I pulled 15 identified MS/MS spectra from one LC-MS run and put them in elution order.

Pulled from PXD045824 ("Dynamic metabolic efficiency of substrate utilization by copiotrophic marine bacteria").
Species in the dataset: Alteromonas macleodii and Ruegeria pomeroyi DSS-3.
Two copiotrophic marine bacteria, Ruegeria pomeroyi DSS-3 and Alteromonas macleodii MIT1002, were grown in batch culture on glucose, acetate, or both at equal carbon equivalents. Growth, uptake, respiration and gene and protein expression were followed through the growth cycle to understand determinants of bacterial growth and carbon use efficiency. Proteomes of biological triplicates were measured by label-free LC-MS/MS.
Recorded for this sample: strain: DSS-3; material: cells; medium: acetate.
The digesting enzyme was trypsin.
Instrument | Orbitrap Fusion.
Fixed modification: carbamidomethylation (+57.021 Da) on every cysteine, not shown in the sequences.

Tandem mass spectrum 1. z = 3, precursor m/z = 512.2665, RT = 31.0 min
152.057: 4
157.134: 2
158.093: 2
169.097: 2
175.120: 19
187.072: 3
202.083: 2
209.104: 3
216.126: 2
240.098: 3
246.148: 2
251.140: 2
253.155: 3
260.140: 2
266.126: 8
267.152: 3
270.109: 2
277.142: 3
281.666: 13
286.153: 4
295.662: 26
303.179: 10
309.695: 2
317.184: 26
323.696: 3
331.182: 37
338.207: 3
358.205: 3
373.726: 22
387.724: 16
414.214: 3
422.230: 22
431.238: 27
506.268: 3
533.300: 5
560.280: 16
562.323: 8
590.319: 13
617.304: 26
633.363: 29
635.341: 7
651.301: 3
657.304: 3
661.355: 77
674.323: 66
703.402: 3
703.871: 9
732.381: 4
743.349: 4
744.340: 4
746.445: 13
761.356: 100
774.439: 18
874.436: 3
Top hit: AGHRPAALSGGEQQR
Match probability: 99%
Identified fragments: y1-NH3 (158.093), internal PA (169.097), y1 (175.120), internal GE (187.072), internal SGG (202.083), y3²⁺ (216.126), b5-H2O²⁺ (251.140), b3 (266.126), y2-NH3 (286.153), b6²⁺ (295.662), y2 (303.179), b7²⁺ (331.182), b8²⁺ (387.724), y3-NH3 (414.214), b4 (422.230), y3 (431.238), prec-H2O³⁺ (506.268), y4 (560.280), a6 (562.323), b6 (590.319), y5 (617.304), a7 (633.363), y12²⁺ (635.341), y6-NH3 (657.304), b7 (661.355), y6 (674.323), y13²⁺ (703.871), y14²⁺ (732.381), y7-H2O (743.349), a8 (746.445), y7 (761.356), b8 (774.439), y8 (874.436)

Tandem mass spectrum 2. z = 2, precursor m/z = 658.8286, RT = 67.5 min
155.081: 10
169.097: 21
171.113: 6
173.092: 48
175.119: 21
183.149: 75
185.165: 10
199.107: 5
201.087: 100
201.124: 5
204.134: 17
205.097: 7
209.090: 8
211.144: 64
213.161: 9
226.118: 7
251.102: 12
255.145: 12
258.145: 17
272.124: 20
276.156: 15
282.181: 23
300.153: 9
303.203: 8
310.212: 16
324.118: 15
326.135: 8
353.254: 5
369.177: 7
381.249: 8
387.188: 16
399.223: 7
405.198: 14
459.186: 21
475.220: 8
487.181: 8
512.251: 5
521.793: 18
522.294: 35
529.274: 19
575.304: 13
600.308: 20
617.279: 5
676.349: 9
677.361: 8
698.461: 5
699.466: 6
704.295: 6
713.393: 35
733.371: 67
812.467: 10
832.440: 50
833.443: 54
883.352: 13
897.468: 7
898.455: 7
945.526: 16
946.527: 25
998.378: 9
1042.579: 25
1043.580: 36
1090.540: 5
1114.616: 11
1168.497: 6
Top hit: EPDYVLAPQER
Match probability: 90%
Identified fragments: y1 (175.119), a2 (199.107), b2-H2O (209.090), b3-H2O (324.118), b4-H2O (487.181), y4-NH3 (512.251), y4 (529.274), y5 (600.308), y6 (713.393), y7 (812.467), y9 (1090.540)
Likely interfering peptide: AEAPLVGTGIEEK (2+), giving b2 (201.087), b3 (272.124), y2 (276.156), b4 (369.177), y3 (405.198), y5 (575.304), y6 (676.349), y7 (733.371), y8 (832.440), y9 (945.526), y10 (1042.579)

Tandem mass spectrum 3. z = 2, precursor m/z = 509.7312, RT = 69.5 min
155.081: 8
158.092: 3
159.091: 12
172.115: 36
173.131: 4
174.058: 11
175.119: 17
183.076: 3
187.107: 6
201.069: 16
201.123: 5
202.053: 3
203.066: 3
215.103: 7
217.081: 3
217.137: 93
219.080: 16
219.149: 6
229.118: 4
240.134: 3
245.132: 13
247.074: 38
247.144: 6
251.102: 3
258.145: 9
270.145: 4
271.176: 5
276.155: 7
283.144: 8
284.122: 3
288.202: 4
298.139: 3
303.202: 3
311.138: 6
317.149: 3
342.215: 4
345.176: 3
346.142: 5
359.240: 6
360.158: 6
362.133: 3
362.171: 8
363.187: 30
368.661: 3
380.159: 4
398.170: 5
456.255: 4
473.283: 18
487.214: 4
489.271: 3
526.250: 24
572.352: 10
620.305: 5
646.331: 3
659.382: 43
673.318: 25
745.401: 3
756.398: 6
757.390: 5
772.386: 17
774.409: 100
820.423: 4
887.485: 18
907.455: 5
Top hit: MDVFYSEK
Match probability: 99%
Identified fragments: a2 (219.080), b2 (247.074), y2-H2O (258.145), y2 (276.155), y3-H2O (345.176), b3 (346.142), internal DVF (362.171), y3 (363.187), internal FYS-H2O (380.159), internal FYS (398.170), y4 (526.250), y5 (673.318), y6 (772.386)
Likely interfering peptide: MLDSVNALR (2+), giving y1 (175.119), b2 (245.132), y2 (288.202), y3 (359.240), b3 (360.158), y4 (473.283), y5 (572.352), y6 (659.382), y7 (774.409)

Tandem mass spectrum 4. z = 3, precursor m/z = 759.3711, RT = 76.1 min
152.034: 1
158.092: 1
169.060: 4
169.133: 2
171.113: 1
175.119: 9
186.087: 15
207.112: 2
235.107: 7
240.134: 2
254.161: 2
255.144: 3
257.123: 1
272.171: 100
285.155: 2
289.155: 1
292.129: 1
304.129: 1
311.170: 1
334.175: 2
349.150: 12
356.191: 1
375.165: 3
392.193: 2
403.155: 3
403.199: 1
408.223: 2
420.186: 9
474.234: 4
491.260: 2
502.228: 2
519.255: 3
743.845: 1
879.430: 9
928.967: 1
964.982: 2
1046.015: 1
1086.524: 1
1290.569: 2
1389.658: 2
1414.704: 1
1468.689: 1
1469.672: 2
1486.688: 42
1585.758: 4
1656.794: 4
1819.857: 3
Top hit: GQYAVPVGGVGQGYRDEVGDPR
Match probability: 90%
Identified fragments: a2 (158.092), b2-NH3 (169.060), internal AV (171.113), y1 (175.119), b2 (186.087), internal YA-CO (207.112), internal YA (235.107), y2-H2O (254.161), y2-NH3 (255.144), y2 (272.171), internal VGQ (285.155), internal QY (292.129), internal PVGG (311.170), internal YAV (334.175), b3 (349.150), a4 (392.193), b4 (420.186), a5 (491.260), b5-NH3 (502.228), b5 (519.255), y17²⁺ (879.430), y18²⁺ (928.967), y20²⁺ (1046.015), y14-H2O (1486.688)

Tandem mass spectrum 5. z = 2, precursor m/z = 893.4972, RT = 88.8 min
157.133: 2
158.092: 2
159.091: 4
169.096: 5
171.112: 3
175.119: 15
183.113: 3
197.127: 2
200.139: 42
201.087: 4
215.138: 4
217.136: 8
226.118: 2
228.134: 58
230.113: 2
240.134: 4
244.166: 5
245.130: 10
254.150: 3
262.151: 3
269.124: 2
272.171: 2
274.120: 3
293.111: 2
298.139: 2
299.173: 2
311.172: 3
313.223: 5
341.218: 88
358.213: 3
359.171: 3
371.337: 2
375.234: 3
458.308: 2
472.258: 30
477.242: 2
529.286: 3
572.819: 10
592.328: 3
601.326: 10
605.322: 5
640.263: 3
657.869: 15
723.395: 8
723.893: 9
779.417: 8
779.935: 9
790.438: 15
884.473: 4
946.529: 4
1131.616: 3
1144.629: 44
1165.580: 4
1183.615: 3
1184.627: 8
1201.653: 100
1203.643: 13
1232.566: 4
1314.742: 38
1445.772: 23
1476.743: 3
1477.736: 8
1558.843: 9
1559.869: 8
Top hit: NILMIGPTGVGKTEISR
Match probability: 99%
Identified fragments: y1-NH3 (158.092), internal IG (171.112), y1 (175.119), a2 (200.139), internal LM-CO (217.136), b2 (228.134), internal LM (245.130), y2 (262.151), a3 (313.223), b3 (341.218), y3-NH3 (358.213), y3 (375.234), b4 (472.258), y11²⁺ (572.819), y12-H2O²⁺ (592.328), y12²⁺ (601.326), y5 (605.322), y13²⁺ (657.869), y14²⁺ (723.395), y14²⁺+i (723.893), y15²⁺ (779.935), y7 (790.438), y9 (946.529), y11 (1144.629), y12-NH3 (1184.627), y12 (1201.653), y13 (1314.742), y14 (1445.772), y15 (1558.843)

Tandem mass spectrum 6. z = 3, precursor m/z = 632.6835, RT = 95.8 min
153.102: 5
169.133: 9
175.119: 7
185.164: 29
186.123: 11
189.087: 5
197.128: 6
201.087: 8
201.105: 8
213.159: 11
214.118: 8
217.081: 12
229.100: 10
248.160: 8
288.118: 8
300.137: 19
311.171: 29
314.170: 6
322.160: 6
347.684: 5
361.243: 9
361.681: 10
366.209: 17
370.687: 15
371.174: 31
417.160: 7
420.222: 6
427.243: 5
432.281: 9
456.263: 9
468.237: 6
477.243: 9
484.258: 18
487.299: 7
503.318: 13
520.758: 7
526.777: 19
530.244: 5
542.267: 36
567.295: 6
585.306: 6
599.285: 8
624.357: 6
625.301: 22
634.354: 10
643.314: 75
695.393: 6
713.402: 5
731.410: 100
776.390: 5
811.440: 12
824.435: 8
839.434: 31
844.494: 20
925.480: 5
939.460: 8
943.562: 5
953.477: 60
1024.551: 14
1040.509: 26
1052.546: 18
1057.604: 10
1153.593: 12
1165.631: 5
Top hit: RAQADTPVNVLPMAALTK
Match probability: 99%
Identified fragments: internal PV-CO (169.133), internal VN-CO (186.123), internal DT-CO (189.087), internal PV (197.128), internal PM-CO (201.105), internal VN (214.118), internal DT (217.081), internal PM (229.100), y2 (248.160), internal ADT (288.118), internal PMA (300.137), internal PVN (311.171), b6²⁺ (322.160), y3 (361.243), b7-H2O²⁺ (361.681), y7²⁺ (366.209), b7²⁺ (370.687), internal PMAA (371.174), b8²⁺ (420.222), b4 (427.243), y4 (432.281), b9-H2O²⁺ (468.237), b9²⁺ (477.243), internal PMAAL (484.258), y5 (503.318), b10²⁺ (526.777), b5 (542.267), internal PMAALT (585.306), b6-H2O (625.301), y6 (634.354), b6 (643.314), y7-H2O (713.402), y7 (731.410), a8 (811.440), b8 (839.434), y8 (844.494), a9 (925.480), y9 (943.562), b9 (953.477), a10 (1024.551), b10 (1052.546), y10 (1057.604), b11 (1165.631)
Likely interfering peptide: VLSEAELITDEAHAQLR (3+), giving y1 (175.119), b2 (213.159), y4 (487.299), y5 (624.357), y6 (695.393), y7 (824.435), y8 (939.460), y9 (1040.509), y10 (1153.593)

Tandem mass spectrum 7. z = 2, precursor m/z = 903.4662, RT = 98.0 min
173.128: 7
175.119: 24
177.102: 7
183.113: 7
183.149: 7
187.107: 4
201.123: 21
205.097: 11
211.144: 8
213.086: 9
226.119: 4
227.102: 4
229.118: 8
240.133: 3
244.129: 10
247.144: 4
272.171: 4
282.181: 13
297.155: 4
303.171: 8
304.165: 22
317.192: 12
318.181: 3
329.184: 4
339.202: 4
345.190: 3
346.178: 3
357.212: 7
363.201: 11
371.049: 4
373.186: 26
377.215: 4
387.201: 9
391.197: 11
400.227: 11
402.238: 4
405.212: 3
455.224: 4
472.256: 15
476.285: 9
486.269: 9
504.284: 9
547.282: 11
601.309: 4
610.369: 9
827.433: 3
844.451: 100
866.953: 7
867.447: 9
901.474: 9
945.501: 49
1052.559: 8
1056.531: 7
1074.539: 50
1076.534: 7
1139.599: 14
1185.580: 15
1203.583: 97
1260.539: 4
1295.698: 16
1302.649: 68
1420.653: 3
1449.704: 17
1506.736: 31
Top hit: LSVGFVEETPSITEAAR
Match probability: 99%
Identified fragments: a2 (173.128), y1 (175.119), internal GF-CO (177.102), b2-H2O (183.113), internal SV (187.107), b2 (201.123), internal GF (205.097), internal SVG-H2O (226.119), internal VE (229.118), internal SVG (244.129), internal FV (247.144), b3-H2O (282.181), internal VGF (304.165), y3 (317.192), b4-H2O (339.202), b4 (357.212), internal SVGF (391.197), a5 (476.285), b5-H2O (486.269), b5 (504.284), y5 (547.282), y8 (844.451), y9 (945.501), y10-H2O (1056.531), y10 (1074.539), y11-H2O (1185.580), y11 (1203.583), y12 (1302.649), y14 (1506.736)

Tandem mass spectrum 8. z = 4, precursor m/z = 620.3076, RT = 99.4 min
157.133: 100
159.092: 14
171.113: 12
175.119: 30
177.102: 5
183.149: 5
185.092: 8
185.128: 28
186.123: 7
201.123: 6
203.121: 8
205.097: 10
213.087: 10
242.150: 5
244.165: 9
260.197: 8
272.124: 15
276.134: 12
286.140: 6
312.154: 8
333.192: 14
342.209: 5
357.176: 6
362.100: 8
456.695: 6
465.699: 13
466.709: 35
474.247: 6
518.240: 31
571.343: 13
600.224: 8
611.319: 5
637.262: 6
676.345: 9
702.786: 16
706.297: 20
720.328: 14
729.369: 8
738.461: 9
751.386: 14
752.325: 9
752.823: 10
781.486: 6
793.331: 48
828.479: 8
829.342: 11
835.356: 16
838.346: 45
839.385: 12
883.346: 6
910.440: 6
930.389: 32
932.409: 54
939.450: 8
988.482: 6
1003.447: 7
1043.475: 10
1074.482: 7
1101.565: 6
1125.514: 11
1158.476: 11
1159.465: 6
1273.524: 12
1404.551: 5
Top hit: GKLNCGVTTGLVGFAAPDSNGEWK
Match probability: 90%
Identified fragments: imm. W (159.092), b2 (186.123), internal GFA (276.134), y2 (333.192), y8²⁺ (466.709), internal PDSNGE (600.224), y6 (720.328), b7 (729.369), y7 (835.356), y8 (932.409), b10 (988.482), y9 (1003.447), y10 (1074.482), b11 (1101.565)
Likely interfering peptide: AIGDVMDDLHSGMPMDR (3+), giving y1 (175.119), b2 (185.128), b3 (242.150), b4 (357.176), y4 (518.240), y6 (706.297), y7 (793.331), y8 (930.389), y9 (1043.475), y11 (1273.524)

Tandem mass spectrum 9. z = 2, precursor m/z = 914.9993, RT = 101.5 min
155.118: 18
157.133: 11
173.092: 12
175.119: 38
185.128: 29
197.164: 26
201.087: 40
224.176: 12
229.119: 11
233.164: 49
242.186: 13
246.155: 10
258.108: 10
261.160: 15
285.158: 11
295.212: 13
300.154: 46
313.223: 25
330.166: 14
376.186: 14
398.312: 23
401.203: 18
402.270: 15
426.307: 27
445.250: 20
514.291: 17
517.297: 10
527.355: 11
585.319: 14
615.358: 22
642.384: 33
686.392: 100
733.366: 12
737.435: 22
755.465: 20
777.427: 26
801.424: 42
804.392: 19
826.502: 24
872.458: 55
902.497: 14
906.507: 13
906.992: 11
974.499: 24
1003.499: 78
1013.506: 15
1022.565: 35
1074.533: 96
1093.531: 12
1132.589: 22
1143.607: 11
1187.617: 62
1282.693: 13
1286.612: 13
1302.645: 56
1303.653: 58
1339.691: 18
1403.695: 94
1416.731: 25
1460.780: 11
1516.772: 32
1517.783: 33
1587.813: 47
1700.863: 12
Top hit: KLALTDLAMADAGIAQAR
Match probability: 99%
Identified fragments: internal LA-CO (157.133), y1 (175.119), internal LA (185.128), b2-H2O (224.176), internal DL (229.119), b2 (242.186), y2 (246.155), internal ADA (258.108), b3-H2O (295.212), internal DLA (300.154), b3 (313.223), internal LTD (330.166), a4 (398.312), internal ALTD (401.203), b4 (426.307), y4 (445.250), b5 (527.355), y6 (615.358), b6 (642.384), y7 (686.392), b7 (755.465), y8 (801.424), b8 (826.502), y9 (872.458), y10 (1003.499), y11 (1074.533), b11 (1143.607), y12 (1187.617), y13 (1302.645), y13+i (1303.653), y14 (1403.695), y15 (1516.772), y15+i (1517.783), y16 (1587.813)

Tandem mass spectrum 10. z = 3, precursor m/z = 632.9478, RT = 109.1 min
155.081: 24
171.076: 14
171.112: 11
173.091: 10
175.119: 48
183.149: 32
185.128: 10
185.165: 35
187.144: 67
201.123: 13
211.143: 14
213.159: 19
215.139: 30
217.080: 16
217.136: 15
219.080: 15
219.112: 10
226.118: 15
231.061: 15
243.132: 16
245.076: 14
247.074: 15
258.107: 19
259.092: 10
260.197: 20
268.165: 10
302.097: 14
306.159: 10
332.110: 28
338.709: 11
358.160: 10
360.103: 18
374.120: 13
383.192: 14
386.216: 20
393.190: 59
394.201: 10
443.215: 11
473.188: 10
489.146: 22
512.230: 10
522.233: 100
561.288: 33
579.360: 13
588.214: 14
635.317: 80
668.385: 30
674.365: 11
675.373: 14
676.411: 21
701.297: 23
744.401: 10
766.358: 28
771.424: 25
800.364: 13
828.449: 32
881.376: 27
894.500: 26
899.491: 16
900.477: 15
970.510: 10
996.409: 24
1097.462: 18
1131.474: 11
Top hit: LVDDEEVTDDMLESMR
Match probability: 90%
Identified fragments: y1 (175.119), a2 (185.165), b2 (213.159), y2 (306.159), internal TDD (332.110), internal EEV (358.160), internal DDE (360.103), internal DEE (374.120), y3 (393.190), b4 (443.215), internal DEEV (473.188), internal DDEE (489.146), y4 (522.233), y5 (635.317), b6 (701.297), y6 (766.358), b7 (800.364), y7 (881.376), y8 (996.409), y9 (1097.462), b10 (1131.474)
Likely interfering peptide: TIEDMDAFAAGPIGDEIK (3+), giving b2 (215.139), y2 (260.197), y5 (561.288), y6 (674.365), y7 (771.424), y8 (828.449)

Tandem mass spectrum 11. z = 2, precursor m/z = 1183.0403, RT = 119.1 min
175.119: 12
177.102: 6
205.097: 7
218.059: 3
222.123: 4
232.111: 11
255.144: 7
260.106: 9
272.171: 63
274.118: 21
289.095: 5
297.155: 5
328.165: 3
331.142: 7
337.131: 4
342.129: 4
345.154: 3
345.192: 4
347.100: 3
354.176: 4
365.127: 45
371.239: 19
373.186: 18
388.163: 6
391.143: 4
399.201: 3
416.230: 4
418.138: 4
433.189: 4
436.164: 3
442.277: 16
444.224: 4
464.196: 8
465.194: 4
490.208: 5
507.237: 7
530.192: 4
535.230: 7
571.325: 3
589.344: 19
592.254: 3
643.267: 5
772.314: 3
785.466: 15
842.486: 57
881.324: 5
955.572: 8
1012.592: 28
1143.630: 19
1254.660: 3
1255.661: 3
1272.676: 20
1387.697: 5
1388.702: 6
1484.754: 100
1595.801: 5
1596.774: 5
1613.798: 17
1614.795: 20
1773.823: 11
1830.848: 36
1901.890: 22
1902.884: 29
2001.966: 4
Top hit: GFCVAGCEPDEMGIGPVFAVPR
Match probability: 99%
Identified fragments: y1 (175.119), a2 (177.102), b2 (205.097), internal GC (218.059), internal CV-CO (232.111), y2-NH3 (255.144), internal CV (260.106), y2 (272.171), internal AGC (289.095), internal CVA (331.142), a3 (337.131), internal EPD (342.129), internal GCE (347.100), b3 (365.127), y3 (371.239), internal CVAG (388.163), internal AGCE (418.138), y4 (442.277), b4 (464.196), a5 (507.237), internal PDEMG (530.192), b5 (535.230), y5 (589.344), b6 (592.254), y7 (785.466), y8 (842.486), b8 (881.324), y9 (955.572), y10 (1012.592), y11 (1143.630), y12-H2O (1254.660), y12-H2O+i (1255.661), y12 (1272.676), y13 (1387.697), y13+i (1388.702), y14 (1484.754), y15-NH3 (1596.774), y15 (1613.798), y15+i (1614.795), y16 (1773.823), y17 (1830.848), y18 (1901.890), y18+i (1902.884)

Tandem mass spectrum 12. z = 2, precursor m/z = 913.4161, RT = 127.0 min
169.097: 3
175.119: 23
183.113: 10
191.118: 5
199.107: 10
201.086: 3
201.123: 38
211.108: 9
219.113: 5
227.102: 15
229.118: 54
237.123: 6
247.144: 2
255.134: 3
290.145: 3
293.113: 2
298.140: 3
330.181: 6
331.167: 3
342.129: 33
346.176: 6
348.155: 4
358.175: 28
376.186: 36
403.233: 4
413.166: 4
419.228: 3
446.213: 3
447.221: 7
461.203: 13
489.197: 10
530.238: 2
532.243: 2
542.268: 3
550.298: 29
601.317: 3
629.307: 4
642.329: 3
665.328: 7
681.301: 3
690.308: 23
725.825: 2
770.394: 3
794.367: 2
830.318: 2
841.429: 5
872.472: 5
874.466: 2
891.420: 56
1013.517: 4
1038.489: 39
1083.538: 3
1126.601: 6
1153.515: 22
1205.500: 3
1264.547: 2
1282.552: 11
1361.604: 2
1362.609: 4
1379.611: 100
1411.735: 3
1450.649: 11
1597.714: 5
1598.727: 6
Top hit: EVFAPEDFPEDFLDR
Match probability: 99%
Identified fragments: internal AP (169.097), y1 (175.119), internal FA-CO (191.118), internal PE-CO (199.107), a2 (201.123), b2-H2O (211.108), internal FA (219.113), internal PE (227.102), b2 (229.118), internal VF (247.144), y2 (290.145), internal APE (298.140), internal PED (342.129), b3-H2O (358.175), b3 (376.186), y3 (403.233), internal APED (413.166), a4 (419.228), y7²⁺ (446.213), b4 (447.221), internal PEDF (489.197), y4 (550.298), y5 (665.328), y11-H2O²⁺ (681.301), y11²⁺ (690.308), y12²⁺ (725.825), y6 (794.367), y7 (891.420), y8 (1038.489), y9 (1153.515), y10-H2O (1264.547), y10 (1282.552), y11-H2O (1361.604), y11 (1379.611), y12 (1450.649), y13 (1597.714), y13+i (1598.727)

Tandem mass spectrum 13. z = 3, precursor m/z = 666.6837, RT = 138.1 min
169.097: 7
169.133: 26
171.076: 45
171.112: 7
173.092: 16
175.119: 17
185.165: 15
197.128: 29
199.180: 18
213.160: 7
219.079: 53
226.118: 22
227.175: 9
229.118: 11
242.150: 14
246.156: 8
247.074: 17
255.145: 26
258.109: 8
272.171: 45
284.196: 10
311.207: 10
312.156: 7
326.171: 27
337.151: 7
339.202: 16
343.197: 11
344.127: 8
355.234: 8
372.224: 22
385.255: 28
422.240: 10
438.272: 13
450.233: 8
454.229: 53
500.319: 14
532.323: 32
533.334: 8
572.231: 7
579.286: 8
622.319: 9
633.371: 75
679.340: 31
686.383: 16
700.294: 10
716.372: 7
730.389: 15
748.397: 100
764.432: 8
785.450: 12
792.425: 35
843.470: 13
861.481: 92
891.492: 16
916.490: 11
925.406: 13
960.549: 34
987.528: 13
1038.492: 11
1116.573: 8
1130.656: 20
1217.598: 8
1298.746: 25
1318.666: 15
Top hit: DMPVEQPAGLVLDTFLPR
Match probability: 99%
Identified fragments: internal PA (169.097), internal PV-CO (169.133), internal GL (171.112), y1 (175.119), internal LV-CO (185.165), internal PV (197.128), internal LV (213.160), a2 (219.079), internal QP (226.118), internal VE (229.118), internal AGL (242.150), b2 (247.074), y2-NH3 (255.145), internal EQ (258.109), y2 (272.171), internal PVE (326.171), internal PAGL (339.202), b3 (344.127), y3 (385.255), y7-H2O²⁺ (422.240), internal PAGLV (438.272), internal PVEQ (454.229), y4 (532.323), internal PVEQPA (622.319), y5 (633.371), b6 (700.294), y6-H2O (730.389), y6 (748.397), y7-H2O (843.470), y7 (861.481), b9 (925.406), y8 (960.549), b10 (1038.492), y10 (1130.656), y12 (1298.746)
Likely interfering peptide: TALEDASSVAGLLITTEAMVADKPQK (4+), giving b2 (173.092), y3 (372.224), y4 (500.319), y6 (686.383), y7 (785.450), y8 (916.490), y9 (987.528), y10 (1116.573), y12 (1318.666)

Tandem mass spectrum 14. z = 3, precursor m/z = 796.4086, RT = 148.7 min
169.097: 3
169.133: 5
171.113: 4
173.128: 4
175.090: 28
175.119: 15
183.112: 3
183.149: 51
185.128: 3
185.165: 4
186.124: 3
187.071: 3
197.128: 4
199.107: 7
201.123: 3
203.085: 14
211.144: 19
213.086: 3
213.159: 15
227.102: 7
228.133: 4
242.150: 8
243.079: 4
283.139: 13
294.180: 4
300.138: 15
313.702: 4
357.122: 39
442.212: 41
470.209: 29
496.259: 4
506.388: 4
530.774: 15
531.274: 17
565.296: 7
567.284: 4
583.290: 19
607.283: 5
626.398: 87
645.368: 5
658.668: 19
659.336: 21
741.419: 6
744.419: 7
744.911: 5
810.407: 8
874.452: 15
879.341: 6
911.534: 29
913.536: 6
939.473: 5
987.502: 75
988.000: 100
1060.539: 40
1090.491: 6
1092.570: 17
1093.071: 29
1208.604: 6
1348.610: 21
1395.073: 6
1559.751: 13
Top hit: (-17.03)-QMNILQVAGLFEPGQNVAEAFK
Match probability: 90%
Identified fragments: y3²⁺ (183.112), b2 (243.079), y2 (294.180), b3 (357.122), a4 (442.212), b4 (470.209), y10²⁺ (530.774), y10²⁺+i (531.274), y5 (565.296), b5 (583.290), y10 (1060.539)

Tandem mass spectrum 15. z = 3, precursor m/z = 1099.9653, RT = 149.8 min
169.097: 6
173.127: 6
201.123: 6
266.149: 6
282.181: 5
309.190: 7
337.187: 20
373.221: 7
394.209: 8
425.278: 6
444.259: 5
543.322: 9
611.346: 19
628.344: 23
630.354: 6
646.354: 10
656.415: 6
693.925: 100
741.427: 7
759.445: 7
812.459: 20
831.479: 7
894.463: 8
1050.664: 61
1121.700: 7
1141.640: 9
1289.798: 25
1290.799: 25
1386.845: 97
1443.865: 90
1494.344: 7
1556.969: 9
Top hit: TVGFGLAIAPTLLGEAETLGPPAAPLALIVAPTR
Match probability: 90%
Identified fragments: internal AP (169.097), a2 (173.127), b2 (201.123), internal PPA (266.149), internal IAP (282.181), internal PPAA (337.187), y3 (373.221), internal PTLL (425.278), y4 (444.259), y5 (543.322), b7-H2O (628.344), b7 (646.354), y6 (656.415), y14²⁺ (693.925), b8-H2O (741.427), b8 (759.445), b9-H2O (812.459), y10 (1050.664), y11 (1121.700), b12 (1141.640), y13 (1289.798), y13+i (1290.799), y14 (1386.845), y15 (1443.865), y16 (1556.969)